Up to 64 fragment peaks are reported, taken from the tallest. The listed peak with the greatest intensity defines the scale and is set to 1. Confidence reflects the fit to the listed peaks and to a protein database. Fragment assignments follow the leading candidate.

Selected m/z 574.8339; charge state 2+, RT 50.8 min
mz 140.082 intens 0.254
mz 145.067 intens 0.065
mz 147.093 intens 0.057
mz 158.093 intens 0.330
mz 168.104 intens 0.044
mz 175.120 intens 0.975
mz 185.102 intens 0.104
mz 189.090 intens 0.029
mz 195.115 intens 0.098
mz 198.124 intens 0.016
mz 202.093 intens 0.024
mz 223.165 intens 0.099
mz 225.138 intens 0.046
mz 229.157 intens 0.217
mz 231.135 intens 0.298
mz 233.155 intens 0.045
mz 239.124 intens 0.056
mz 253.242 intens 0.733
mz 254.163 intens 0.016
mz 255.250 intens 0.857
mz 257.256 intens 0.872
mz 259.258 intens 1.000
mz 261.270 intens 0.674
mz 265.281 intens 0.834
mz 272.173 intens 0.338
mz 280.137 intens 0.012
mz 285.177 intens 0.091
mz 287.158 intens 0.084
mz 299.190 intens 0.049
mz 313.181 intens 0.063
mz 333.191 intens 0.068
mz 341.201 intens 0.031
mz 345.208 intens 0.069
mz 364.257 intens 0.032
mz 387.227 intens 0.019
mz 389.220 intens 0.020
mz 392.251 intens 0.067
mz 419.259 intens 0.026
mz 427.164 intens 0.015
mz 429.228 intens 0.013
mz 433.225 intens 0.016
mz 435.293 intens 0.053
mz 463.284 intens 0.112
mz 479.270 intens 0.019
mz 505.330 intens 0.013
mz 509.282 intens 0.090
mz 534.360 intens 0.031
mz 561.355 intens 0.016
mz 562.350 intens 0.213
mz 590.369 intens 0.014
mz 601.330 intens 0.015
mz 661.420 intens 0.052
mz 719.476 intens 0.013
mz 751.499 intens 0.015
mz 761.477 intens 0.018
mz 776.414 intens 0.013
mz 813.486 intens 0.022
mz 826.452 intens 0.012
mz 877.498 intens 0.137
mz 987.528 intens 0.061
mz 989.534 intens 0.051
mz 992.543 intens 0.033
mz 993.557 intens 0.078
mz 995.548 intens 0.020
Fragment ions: y1 (175.120), y2 (272.173), b1 (392.251), b2 (463.284), b3 (562.350), b4 (661.420), b6 (877.498), y1-NH3 (158.093), y2-H2O (254.163), a1 (364.257), a2 (435.293), a3 (534.360)
Best candidate: (tmtpro)-SAVVTDPR [confident]
Modified residues: a TMTpro tag on the N-terminus
Theoretical neutral mass: 1147.6522 Da
Error: +0.9 ppm
Share of listed intensity explained: 24%
Cleavages seen: 6 of 7
Source protein: Centromere protein V (Cenpv, A0A8C2M1X8)
Protein positions: 6-13
Order not fixed by the main ion series: T5-D6

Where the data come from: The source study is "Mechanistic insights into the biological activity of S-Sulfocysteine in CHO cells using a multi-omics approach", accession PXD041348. Origin (species): Cricetulus griseus. Recorded for this sample: run type: fraction series; strain: CHO-K1 GS; material: cells; extract: tryptic peptides, high pH reversed-phase fraction; fraction: fraction 2. The sample was digested using trypsin. The instrument was timsTOF Pro.